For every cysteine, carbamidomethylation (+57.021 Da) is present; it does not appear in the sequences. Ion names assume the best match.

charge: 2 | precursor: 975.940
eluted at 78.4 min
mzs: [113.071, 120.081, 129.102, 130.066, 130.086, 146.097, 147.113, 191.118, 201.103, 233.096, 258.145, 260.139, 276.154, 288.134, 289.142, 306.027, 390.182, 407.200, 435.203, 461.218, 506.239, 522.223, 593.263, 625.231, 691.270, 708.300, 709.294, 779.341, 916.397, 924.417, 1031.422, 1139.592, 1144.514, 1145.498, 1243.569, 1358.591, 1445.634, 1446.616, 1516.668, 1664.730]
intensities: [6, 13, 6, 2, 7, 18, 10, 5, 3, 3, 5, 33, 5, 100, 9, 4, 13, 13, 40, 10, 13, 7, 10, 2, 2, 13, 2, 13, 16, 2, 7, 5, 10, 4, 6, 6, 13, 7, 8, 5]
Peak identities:
ion	m/z
y1 +K	147.113
y2 +E	276.154
y3 +M	407.200
y4 +D	522.223
y6 +WA	779.341
y7 +H	916.397
y8 +D	1031.422
y9 +L	1144.514
y10 +V	1243.569
y12 +SD	1445.634
y13 +A	1516.668
b2 +(+26)-FN	288.134
b3 +F	435.203
b4 +A	506.239
b5 +S	593.263
b6 +D	708.300
y1-H2O	129.102
y1-NH3	130.086
y2-H2O	258.145
b6-NH3	691.270
a1	146.097
a2	260.139
immonium F	120.081
Peptide matches:
* (+26)-FNFASDVLDHWADMEK [90%]
Share of listed intensity explained: 80%
Backbone bonds with an ion: 13 of 15

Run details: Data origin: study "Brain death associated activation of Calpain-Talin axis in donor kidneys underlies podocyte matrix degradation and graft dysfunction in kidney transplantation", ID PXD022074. Species: Homo sapiens. Experimental condition: run type: fraction series; material: kidney cortex biopsy, pooled; fraction: gel slice 12. The proteins had been digested by trypsin. Measurements were performed with Q Exactive HF as the instrument.